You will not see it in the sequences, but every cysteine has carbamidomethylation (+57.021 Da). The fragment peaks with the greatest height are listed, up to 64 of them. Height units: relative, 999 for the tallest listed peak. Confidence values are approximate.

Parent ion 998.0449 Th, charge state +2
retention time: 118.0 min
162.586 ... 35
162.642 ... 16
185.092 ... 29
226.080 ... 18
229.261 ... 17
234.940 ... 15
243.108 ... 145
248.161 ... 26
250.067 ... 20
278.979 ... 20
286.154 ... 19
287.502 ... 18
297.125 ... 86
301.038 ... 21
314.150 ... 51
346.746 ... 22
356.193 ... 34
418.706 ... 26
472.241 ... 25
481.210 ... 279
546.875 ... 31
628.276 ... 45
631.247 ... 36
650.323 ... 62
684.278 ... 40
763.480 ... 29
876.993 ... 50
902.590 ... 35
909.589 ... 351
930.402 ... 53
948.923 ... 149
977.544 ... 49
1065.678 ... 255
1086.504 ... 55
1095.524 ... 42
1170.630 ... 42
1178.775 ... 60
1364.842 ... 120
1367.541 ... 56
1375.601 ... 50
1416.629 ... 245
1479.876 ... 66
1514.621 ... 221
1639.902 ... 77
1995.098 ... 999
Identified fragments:
ion	m/z
y2 +TK	248.161
y8	909.589
y10 +GV	1065.678
y12 +WL	1364.842
y13 +D	1479.876
y14 +C	1639.902
y15++ +L	876.993
b2 +NQ	243.108
b3 +L	356.193
b5 +CD	631.247
b9	1086.504
b2-NH3	226.080
parent	1995.098
Peptide call: NQLCDWLGVPRPVLVTK - very high
Formula: C90H147N25O24S | Monoisotopic mass: 1994.0772 Da | Share of listed intensity explained: 54% | Residues the ladder does not order: N1-Q2, W6-L7, G8-V9, P10-V15, T16-K17

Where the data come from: Species sampled: Carassius carassius. Experimental condition: material: brain; extract: phosphopeptides (TiO2 enrichment). The digest was prepared with trypsin. For these measurements the instrument was Q Exactive.